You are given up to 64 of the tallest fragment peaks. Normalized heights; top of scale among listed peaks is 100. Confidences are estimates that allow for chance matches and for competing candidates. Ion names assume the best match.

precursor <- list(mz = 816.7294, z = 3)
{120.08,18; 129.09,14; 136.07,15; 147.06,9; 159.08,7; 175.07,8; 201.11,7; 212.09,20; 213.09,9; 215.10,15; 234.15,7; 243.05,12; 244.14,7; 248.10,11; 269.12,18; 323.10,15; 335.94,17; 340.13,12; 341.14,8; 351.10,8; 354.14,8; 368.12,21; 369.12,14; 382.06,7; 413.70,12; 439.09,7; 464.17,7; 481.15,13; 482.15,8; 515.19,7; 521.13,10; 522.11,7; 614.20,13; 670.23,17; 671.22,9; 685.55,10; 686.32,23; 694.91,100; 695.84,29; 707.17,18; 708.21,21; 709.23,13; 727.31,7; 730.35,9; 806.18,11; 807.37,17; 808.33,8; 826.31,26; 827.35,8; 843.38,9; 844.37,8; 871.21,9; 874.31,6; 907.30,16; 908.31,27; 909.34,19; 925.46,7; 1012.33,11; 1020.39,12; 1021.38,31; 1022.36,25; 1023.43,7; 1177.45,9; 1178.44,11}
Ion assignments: 175.07 = y1 +R, 826.31 = y7, 413.70 = y7++, 925.46 = y8 +V, 1012.33 = y9 +S, 382.06 = y10+++ +M, 269.12 = b2 +HM, 515.19 = b4 +FV, 727.31 = b6 +VL, 614.20 = y5 or b5, 120.08 = immonium F, 827.35 = y7 isotope
Interpretation: HMFVVLDC[Carbamidomethyl]SESMSVPDLKPTR [90%]
Mods: carbamidomethylation on C8
Precursor mass error: +0.7 ppm
Intensity explained: 16%
Protein's organism: Drosophila melanogaster
Residues whose order the peaks leave open: H1-M2, F3-V4, V5-L6, D7-S11, P15-T20

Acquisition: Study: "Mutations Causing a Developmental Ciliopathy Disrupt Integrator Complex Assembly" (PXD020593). The study covers Drosophila melanogaster and Homo sapiens. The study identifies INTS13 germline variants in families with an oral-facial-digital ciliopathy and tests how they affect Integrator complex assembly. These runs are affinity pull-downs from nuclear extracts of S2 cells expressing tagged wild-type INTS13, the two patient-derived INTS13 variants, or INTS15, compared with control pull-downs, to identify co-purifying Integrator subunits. Conditions of this sample: strain: S2. The digestion used trypsin. The measurements were made on Orbitrap Fusion. Fragment tolerance: 0.5 m/z.